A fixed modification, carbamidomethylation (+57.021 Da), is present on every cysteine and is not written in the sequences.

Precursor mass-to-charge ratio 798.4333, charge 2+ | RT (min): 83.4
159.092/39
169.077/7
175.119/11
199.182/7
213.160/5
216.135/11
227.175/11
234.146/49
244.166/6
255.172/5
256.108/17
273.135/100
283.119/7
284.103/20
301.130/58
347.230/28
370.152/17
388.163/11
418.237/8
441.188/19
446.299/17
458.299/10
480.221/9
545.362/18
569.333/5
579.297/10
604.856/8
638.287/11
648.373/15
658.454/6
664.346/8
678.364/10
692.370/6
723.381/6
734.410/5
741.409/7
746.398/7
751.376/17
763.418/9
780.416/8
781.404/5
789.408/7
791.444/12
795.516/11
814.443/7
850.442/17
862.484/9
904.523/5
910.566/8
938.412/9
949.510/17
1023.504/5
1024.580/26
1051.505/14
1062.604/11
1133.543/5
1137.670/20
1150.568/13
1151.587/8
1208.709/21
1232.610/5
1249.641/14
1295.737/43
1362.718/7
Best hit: NWSALNDHIVVLSK (0.99)
Molecular formula: C72H114N20O21
Mass error: +3.3 ppm
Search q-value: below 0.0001
Protein: Proteasome 26S non-ATPase subunit 12 (692900, Q2F5W8)
Position in protein: 82-95
Species: Bombyx mori
Neutral mass: 1594.852 Da
Marked peaks:
159.092/39 (imm. W)
169.077/7 (unassigned)
175.119/11 (unassigned)
199.182/7 (unassigned)
213.160/5 (int(IV))
216.135/11 (y2-H2O)
227.175/11 (unassigned)
234.146/49 (y2)
244.166/6 (unassigned)
255.172/5 (unassigned)
256.108/17 (unassigned)
273.135/100 (a2)
283.119/7 (b2-H2O)
284.103/20 (b2-NH3)
301.130/58 (b2)
347.230/28 (y3)
370.152/17 (b3-H2O)
388.163/11 (b3)
418.237/8 (unassigned)
441.188/19 (b4-H2O)
446.299/17 (y4)
458.299/10 (unassigned)
480.221/9 (int(LNDH))
545.362/18 (y5)
569.333/5 (y10^2)
579.297/10 (unassigned)
604.856/8 (y11^2)
638.287/11 (unassigned)
648.373/15 (y12^2)
658.454/6 (y6)
664.346/8 (unassigned)
678.364/10 (unassigned)
692.370/6 (unassigned)
723.381/6 (unassigned)
734.410/5 (unassigned)
741.409/7 (y13^2)
746.398/7 (unassigned)
751.376/17 (unassigned)
763.418/9 (unassigned)
780.416/8 (unassigned)
781.404/5 (unassigned)
789.408/7 (unassigned)
791.444/12 (unassigned)
795.516/11 (y7)
814.443/7 (unassigned)
850.442/17 (unassigned)
862.484/9 (unassigned)
904.523/5 (unassigned)
910.566/8 (unassigned)
938.412/9 (b8)
949.510/17 (unassigned)
1023.504/5 (a9)
1024.580/26 (y9)
1051.505/14 (b9)
1062.604/11 (unassigned)
1133.543/5 (b10-NH3)
1137.670/20 (y10)
1150.568/13 (b10)
1151.587/8 (unassigned)
1208.709/21 (y11)
1232.610/5 (b11-NH3)
1249.641/14 (b11)
1295.737/43 (y12)
1362.718/7 (b12)

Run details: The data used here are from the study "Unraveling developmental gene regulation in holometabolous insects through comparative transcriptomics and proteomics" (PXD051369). The sample analysed here came from Bombyx mori. Sample conditions: material: whole animal; time: pupa, day 3 post-pupation; stage: pupa. The protein sample was treated with trypsin for digestion. The peptide ions were fragmented by HCD; the mass spectrometer was Orbitrap Exploris 480.